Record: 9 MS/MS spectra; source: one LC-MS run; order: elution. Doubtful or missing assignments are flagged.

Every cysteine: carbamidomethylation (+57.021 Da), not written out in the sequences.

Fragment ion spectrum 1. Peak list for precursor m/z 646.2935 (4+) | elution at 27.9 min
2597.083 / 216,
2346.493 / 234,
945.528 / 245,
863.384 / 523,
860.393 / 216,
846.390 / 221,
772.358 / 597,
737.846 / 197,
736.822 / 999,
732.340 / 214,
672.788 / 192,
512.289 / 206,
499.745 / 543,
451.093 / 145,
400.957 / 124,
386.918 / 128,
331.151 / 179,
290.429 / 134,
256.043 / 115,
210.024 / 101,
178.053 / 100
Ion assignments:
331.151	y(5) 2+
499.745	b(8) 2+
672.788	b(11) 2+
732.340	y(6)
736.822	b(13) 2+
863.384	y(7)
Rank 1: LRRECPADECGAGVFMASHFDR via the M+1 peak, probability 90%
Share of listed intensity explained: 47%; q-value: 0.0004; Protein match: Ubiquitin-ribosomal protein eS31 fusion protein (UBIQ, B9ELE8)

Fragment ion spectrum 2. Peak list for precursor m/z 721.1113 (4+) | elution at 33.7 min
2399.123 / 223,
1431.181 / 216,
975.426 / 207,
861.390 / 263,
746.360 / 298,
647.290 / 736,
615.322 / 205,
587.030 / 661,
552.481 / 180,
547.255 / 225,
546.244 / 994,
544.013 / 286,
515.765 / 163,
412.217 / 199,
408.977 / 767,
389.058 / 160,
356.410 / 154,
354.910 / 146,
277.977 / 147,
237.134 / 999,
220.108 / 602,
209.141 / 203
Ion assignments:
209.141	a(2)
237.134	b(2)
412.217	PEGK internal
546.244	y(4)
647.290	y(5)
746.360	y(6)
861.390	y(7)
975.426	y(8)
Rank 1: VHPEGKFVVDVDKNIDINDVTPNCR via the M+1 peak, probability 70%; alternatively VHPEGKFVVDVDKN[+0.9840]IDINDVTPNCR, probability 20%

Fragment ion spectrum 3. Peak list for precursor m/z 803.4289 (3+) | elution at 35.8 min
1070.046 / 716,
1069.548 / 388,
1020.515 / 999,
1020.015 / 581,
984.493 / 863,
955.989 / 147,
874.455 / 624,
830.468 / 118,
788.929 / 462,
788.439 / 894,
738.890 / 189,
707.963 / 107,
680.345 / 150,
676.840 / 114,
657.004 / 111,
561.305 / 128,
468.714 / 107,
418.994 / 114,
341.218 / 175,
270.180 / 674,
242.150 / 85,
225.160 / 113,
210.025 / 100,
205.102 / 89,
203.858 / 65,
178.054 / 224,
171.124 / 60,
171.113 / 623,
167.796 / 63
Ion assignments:
171.113	b(2)
270.180	b(3)
341.218	AVVA internal
738.890	y(14) 2+
788.439	y(15) 2+
830.468	y(8)-NH3
874.455	y(17) 2+
955.989	y(18) 2+
984.493	y(19) 2+
1020.015	y(20) 2+
1020.515	y(20) 2+ isotope
1069.548	y(21) 2+
1070.046	y(21) 2+ isotope
Rank 1: VAVVAGYGDVGKGCVQALRGFGAR via the M+1 peak, probability 90%
Share of listed intensity explained: 77%; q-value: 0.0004; Protein match: adenosylhomocysteinase (ahcy, B5DGE0)

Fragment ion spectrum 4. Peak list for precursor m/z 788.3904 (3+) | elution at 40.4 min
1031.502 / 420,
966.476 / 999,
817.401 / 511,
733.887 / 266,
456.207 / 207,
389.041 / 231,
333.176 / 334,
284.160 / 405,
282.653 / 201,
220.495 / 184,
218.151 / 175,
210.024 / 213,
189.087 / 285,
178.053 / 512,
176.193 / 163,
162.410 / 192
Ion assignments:
189.087	b(2)
218.151	y(2)
284.160	b(3)-H2O
333.176	y(3)
817.401	y(15) 2+
966.476	y(18) 2+
Rank 1: STLEGQIAEAEERGEMAVKDAK via the M+1 peak, probability 60%

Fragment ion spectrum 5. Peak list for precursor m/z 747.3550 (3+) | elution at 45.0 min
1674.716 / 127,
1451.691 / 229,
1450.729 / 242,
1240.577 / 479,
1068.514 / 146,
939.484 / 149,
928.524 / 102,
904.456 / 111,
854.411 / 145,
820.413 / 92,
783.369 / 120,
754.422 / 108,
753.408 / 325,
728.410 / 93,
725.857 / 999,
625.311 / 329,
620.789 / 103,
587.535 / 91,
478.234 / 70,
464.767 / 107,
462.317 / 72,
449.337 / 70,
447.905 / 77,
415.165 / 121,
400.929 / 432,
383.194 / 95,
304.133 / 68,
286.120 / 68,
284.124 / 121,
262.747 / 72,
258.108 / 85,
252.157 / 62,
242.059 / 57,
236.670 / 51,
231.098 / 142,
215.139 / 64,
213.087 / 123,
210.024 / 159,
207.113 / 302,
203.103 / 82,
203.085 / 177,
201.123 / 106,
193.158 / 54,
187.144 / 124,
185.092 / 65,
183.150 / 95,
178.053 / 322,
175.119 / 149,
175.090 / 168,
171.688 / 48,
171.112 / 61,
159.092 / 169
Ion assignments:
159.092	immonium W
171.112	VA internal
175.090	a(2)
175.119	y(1)
185.092	DP-CO internal
203.085	b(2)
203.103	TE-CO internal
213.087	DP internal
231.098	TE internal
258.108	AAD internal
284.124	ADP internal
286.120	b(3)-H2O
304.133	b(3)
383.194	DPLG internal
415.165	b(4)-H2O
620.789	y(10) 2+
625.311	y(5)
725.857	y(12) 2+
753.408	y(6)
783.369	y(13) 2+
854.411	y(15) 2+
939.484	y(7)
1068.514	y(8)
1240.577	y(10)
1450.729	y(12)
Rank 1: MATEVAADPLGDEWKGYMVR via the M+1 peak, probability 99%
Share of listed intensity explained: 59%; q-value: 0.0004

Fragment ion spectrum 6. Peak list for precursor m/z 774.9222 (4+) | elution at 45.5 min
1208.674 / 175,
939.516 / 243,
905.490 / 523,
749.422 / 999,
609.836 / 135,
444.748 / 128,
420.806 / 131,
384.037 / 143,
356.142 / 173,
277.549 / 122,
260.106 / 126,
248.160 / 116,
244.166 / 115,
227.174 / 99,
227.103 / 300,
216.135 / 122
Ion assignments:
216.135	b(2)
227.103	PE internal
248.160	y(2)
749.422	y(7)
905.490	b(8)
939.516	b(18) 2+
Rank 1: SKPHIQVDIGGGQLKTFAPEEISAMVLTK via the M+2 peak, probability 60%

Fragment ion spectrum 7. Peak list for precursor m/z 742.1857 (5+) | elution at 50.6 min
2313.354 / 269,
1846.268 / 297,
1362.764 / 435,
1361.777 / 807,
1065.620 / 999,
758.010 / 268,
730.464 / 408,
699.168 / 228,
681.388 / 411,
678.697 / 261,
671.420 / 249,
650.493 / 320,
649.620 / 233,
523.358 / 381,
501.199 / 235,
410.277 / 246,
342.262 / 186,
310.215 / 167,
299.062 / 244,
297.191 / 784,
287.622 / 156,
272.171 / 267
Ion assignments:
272.171	y(2)
297.191	PAK internal
410.277	IPAK internal
523.358	PAKIL internal
681.388	y(12) 2+
730.464	y(6)
1065.620	y(9)
1361.777	y(12)
Rank 1: EIPAKILFEDDQCIAFHDVTPQAPTHFLVVPR via the M+3 peak, probability 60%

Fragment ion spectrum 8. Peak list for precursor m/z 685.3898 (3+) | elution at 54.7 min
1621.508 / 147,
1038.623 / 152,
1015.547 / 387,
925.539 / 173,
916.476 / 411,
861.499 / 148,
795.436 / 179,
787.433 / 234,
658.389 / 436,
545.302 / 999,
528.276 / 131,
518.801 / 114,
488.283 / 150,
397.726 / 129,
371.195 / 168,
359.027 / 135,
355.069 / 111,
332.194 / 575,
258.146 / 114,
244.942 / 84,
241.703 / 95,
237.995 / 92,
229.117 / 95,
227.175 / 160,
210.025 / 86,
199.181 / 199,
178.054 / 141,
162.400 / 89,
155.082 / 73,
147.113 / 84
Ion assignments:
147.113	y(1)
199.181	a(2)
227.175	b(2)
229.117	VE internal
258.146	y(2)-NH3
332.194	y(3)
371.195	LEQ internal
488.283	y(5)
528.276	y(6)-NH3
545.302	y(6)
658.389	y(7)
787.433	y(8)
916.476	y(9)
925.539	b(8)
1015.547	y(10)
1038.623	b(9)
Rank 1: ILLEQQSLLVEELGGVGQK via the M+1 peak, probability 99%
Share of listed intensity explained: 73%; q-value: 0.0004

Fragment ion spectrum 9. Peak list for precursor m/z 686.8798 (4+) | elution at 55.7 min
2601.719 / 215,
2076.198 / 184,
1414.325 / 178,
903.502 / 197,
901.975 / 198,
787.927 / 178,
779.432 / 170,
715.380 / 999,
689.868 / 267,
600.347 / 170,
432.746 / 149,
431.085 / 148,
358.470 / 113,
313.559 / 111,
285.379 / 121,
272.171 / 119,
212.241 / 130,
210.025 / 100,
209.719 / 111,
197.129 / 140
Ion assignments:
197.129	PV internal
272.171	y(2)
600.347	y(5)
689.868	b(13) 2+
715.380	y(6)
779.432	b(15)-NH3 2+
787.927	b(15) 2+
901.975	b(17) 2+
Rank 1: ISSFKDRGISSSLPVLDLIDSIQPR via the M+1 peak, probability 90%
Share of listed intensity explained: 56%; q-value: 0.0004; Protein match: Plastin-3 (LOC106604087, A0ABM3ERR7)

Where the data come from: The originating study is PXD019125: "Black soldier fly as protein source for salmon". The analysed material came from Salmo salar. The study tested how diets with graded levels of black soldier fly larvae meal or paste, replacing part of the protein of a fishmeal and plant protein control diet, affect gut health, immune response and the skin mucus proteome of pre-smolt Atlantic salmon. Seven diets (two controls, three larvae meal levels, two larvae paste levels) were fed to triplicate tanks for seven weeks, and skin mucus from three fish per diet was analysed by label-free proteomics. Recorded for this sample: material: skin mucus; time: 7 weeks of feeding. Proteins were cut into peptides with trypsin. Acquisition details: instrument Q Exactive, fragmentation HCD.